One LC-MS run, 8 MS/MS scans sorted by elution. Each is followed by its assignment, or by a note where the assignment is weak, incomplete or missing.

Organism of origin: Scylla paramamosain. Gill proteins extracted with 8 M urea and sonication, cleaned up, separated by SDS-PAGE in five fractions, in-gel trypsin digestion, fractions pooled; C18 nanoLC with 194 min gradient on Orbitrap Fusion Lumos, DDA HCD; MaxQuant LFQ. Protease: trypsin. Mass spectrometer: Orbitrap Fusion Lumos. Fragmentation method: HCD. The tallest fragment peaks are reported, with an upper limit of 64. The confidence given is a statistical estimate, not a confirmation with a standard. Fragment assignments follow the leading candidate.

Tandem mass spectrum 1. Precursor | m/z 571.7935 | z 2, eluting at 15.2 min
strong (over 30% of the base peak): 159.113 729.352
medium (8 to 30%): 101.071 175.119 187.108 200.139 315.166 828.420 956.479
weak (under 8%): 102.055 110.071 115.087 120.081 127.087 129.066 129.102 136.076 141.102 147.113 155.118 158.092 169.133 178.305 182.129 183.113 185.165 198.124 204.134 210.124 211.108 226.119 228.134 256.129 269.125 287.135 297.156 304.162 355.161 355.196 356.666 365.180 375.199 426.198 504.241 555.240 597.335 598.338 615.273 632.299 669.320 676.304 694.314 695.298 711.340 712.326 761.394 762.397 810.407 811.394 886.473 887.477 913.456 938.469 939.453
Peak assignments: 175.119 = y(1) +R, 304.162 = y(2) +E, 375.199 = y(3) +A, 504.241 = y(4) +E, 632.299 = y(5) +Q, 729.352 = y(6) +P, 365.180 = y(6) 2+, 828.420 = y(7) +V, 956.479 = y(8) +Q, 187.108 = b(2) +SV, 315.166 = b(3) +Q, 158.092 = y(1)-NH3, 287.135 = y(2)-NH3, 615.273 = y(5)-NH3, 711.340 = y(6)-H2O, 712.326 = y(6)-NH3, 356.666 = y(6)-NH3 2+, 810.407 = y(7)-H2O, 811.394 = y(7)-NH3, 938.469 = y(8)-H2O, 939.453 = y(8)-NH3, 297.156 = b(3)-H2O, 159.113 = a(2), 198.124 = internal-PQ-CO, 200.139 = internal-VQ-CO, 226.119 = internal-PQ, 228.134 = internal-VQ, 355.161 = internal-PQE, 426.198 = internal-PQEA, 555.240 = internal-PQEAE, 101.071 = imm Q, 102.055 = imm E
Call: SVQVPQEAER (0.99)

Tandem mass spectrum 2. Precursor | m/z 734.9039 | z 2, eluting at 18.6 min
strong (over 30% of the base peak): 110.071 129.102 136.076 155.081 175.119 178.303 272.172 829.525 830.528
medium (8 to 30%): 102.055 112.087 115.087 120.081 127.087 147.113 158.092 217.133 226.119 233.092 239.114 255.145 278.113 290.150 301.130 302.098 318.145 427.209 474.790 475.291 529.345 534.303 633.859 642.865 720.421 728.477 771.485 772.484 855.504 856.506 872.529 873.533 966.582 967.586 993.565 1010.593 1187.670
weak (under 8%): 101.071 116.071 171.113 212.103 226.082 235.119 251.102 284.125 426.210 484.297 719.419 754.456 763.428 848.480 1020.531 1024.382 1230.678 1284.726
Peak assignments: none
Call: unassigned

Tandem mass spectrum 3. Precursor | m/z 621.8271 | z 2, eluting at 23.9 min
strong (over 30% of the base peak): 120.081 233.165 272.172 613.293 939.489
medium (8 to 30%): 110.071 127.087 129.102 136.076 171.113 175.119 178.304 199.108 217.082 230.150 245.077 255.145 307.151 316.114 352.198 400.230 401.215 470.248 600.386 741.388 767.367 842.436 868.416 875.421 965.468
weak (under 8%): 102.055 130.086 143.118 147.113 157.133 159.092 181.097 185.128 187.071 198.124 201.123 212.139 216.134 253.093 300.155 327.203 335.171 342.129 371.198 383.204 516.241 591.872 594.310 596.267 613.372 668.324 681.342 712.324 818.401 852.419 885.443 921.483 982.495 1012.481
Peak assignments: none
Call: unknown

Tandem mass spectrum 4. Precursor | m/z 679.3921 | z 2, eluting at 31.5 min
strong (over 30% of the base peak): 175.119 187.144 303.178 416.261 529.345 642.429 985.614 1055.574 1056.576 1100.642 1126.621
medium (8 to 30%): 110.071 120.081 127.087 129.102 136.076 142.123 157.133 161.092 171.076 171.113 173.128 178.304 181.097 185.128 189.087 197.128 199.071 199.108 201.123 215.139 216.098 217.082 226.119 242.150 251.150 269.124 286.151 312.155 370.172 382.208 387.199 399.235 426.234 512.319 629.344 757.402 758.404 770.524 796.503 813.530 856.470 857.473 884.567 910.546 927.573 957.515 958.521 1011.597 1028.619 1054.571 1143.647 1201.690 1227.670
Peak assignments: 175.119 = y(1) +R, 303.178 = y(2) +Q, 416.261 = y(3) +L, 529.345 = y(4) +L, 642.429 = y(5) +L, 813.530 = y(6) +K[Carbamyl], 927.573 = y(7) +N, 1028.619 = y(8) +T, 1143.647 = y(9) +D, 215.139 = b(2) +IT, 286.151 = y(2)-NH3, 399.235 = y(3)-NH3, 512.319 = y(4)-NH3, 796.503 = y(6)-NH3, 910.546 = y(7)-NH3, 1011.597 = y(8)-NH3, 1126.621 = y(9)-NH3, 1227.670 = y(10)-NH3, 197.128 = b(2)-H2O, 312.155 = b(3)-H2O, 187.144 = a(2), 189.087 = internal-TD-CO, 199.071 = internal-TD-H2O, 216.098 = internal-TN, 217.082 = internal-TD, 242.150 = internal-LQ, 387.199 = internal-TNK[Carbamyl]
Call: ITDTNK[Carbamyl]LLLQR (0.90)

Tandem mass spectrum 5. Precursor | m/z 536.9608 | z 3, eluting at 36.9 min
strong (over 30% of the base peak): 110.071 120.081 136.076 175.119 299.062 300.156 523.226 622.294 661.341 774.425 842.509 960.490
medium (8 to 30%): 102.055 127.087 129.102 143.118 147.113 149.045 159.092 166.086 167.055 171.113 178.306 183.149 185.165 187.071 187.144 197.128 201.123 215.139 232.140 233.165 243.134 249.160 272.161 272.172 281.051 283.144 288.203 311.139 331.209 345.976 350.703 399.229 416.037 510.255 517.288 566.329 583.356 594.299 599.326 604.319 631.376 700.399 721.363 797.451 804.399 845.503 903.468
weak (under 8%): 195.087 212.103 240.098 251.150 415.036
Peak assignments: none
Call: unassigned

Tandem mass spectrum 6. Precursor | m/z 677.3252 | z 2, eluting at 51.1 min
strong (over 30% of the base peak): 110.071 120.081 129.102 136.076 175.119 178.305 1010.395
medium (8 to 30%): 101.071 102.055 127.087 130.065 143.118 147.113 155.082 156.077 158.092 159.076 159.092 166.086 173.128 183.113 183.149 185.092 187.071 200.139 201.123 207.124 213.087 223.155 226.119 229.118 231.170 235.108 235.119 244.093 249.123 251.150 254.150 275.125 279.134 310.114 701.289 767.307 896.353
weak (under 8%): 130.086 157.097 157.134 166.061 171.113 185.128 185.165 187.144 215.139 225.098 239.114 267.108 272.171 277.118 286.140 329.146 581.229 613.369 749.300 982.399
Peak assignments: 231.170 = y(2) +VL, 310.114 = b(3) +DGH, 581.229 = b(6) +PSS, 767.307 = b(7) +W, 896.353 = b(8) +E, 1010.395 = b(9) +N, 749.300 = b(7)-H2O, 982.399 = a(9), 701.289 = internal-PSSWEN, 102.055 = imm E, 110.071 = imm H, 159.092 = imm W
Call: DGHPSSWENIVL (0.80)

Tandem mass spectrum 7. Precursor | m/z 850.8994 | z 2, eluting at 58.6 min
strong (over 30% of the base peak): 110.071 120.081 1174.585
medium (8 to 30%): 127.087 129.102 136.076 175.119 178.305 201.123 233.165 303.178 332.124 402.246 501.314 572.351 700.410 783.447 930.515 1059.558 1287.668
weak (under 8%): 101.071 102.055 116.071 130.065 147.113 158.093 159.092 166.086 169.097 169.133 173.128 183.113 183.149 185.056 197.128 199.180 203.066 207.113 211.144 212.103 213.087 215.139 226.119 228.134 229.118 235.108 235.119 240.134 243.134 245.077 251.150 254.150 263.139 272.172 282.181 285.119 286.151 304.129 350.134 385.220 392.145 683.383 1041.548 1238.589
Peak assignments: 175.119 = y(1) +R, 303.178 = y(2) +Q, 402.246 = y(3) +V, 501.314 = y(4) +V, 572.351 = y(5) +A, 700.410 = y(6) +Q, 1238.589 = y(10), 203.066 = b(2) +DS, 350.134 = b(3) +F, 158.093 = y(1)-NH3, 286.151 = y(2)-NH3, 385.220 = y(3)-NH3, 683.383 = y(6)-NH3, 783.447 = y(7)-CH4SO, 930.515 = y(8)-CH4SO, 1059.558 = y(9)-CH4SO, 1174.585 = y(10)-CH4SO, 1287.668 = y(11)-CH4SO, 185.056 = b(2)-H2O, 332.124 = b(3)-H2O, 392.145 = internal-DEF, 101.071 = imm Q, 102.055 = imm E, 120.081 = imm F
Call: DSFIDEFM[Oxidation]QAVVQR (0.99)

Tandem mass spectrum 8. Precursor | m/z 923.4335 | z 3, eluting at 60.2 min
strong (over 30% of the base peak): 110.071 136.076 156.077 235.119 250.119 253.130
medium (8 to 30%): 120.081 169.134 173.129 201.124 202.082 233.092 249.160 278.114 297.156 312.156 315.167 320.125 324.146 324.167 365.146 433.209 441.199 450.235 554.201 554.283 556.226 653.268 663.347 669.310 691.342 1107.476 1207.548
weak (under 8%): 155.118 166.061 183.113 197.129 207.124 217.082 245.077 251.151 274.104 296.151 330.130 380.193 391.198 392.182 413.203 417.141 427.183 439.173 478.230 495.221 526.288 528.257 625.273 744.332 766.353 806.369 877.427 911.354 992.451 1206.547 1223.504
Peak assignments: 156.077 = y(1) +H, 253.130 = y(2) +P, 324.167 = y(3) +A, 528.257 = y(5) +GF, 744.332 = y(7) +SE, 201.124 = b(2) +LS, 315.167 = b(3) +N, 478.230 = b(4) +Y, 235.119 = y(2)-H2O, 183.113 = b(2)-H2O, 297.156 = b(3)-H2O, 173.129 = a(2), 450.235 = a(4), 169.134 = internal-PV-CO, 197.129 = internal-PV, 202.082 = internal-SN, 217.082 = internal-SE, 245.077 = internal-DE, 250.119 = internal-NY-CO, 251.151 = internal-LH, 274.104 = internal-SEG, 278.114 = internal-NY, 296.151 = internal-HW-CO, 312.156 = internal-DPV, 324.146 = internal-HW, 330.130 = internal-DDV, 365.146 = internal-SNY, 380.193 = internal-ELH, 391.198 = internal-NYL, 392.182 = internal-YLD, 417.141 = internal-WDD, 427.183 = internal-DPVD, 439.173 = internal-HWD, 441.199 = internal-PVDE, 495.221 = internal-DELH, 554.201 = internal-HWDD, 554.283 = internal-PVDEL, 691.342 = internal-PVDELH, 110.071 = imm H, 120.081 = imm F, 136.076 = imm Y
Call: LSNYLDPVDELHWDDVISEGFAPH (0.90)